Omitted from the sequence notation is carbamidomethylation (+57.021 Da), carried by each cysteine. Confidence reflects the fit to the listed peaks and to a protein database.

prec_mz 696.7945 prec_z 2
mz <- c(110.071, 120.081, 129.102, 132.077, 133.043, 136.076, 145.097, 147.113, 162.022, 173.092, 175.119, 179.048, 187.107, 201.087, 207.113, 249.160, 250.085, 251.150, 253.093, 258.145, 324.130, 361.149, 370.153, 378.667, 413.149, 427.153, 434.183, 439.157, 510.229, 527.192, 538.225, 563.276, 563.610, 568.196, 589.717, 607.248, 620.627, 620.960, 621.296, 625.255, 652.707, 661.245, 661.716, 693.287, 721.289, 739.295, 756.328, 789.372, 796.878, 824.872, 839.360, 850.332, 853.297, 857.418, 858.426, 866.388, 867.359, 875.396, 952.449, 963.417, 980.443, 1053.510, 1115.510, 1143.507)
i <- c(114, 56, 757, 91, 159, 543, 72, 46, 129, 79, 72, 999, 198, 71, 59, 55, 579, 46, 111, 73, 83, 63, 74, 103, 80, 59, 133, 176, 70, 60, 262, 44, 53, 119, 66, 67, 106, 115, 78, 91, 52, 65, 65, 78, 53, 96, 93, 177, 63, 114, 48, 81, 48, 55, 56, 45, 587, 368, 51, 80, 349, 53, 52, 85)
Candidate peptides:
1) DHADVSNQLYAC: secure, 99%
Modified residues: only the fixed ones
Error: -2.2 ppm
Cleavages seen: 10 of 11
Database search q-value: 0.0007
Species: Bos taurus
Precursor neutral mass: 1391.574 Da
Cleavage: one end was not made by the enzyme
Residues the ladder does not order: D1-H2
Fragment matches:
mz,ion
110.071,imm H
133.043,imm C(cam)
136.076,imm Y
179.048,y1
187.107,internal VS
250.085,y2
253.093,b2
324.130,b3
361.149,b7-H2O++
370.153,b7++
413.149,y3
434.183,b8++
439.157,b4
510.229,a5
538.225,b5
607.248,b6-H2O
625.255,b6
721.289,b7-H2O
739.295,b7
839.360,a8
850.332,b8-NH3
867.359,b8
952.449,a9
963.417,b9-NH3
980.443,b9
1115.510,a10
1143.507,b10

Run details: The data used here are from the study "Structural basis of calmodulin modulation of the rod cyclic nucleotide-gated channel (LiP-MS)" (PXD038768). The sample is from Bos taurus. Recorded for this sample: material: rod outer segment membranes. For digestion, trypsin was used. Which instrument and fragmentation? Orbitrap Exploris 480 and HCD.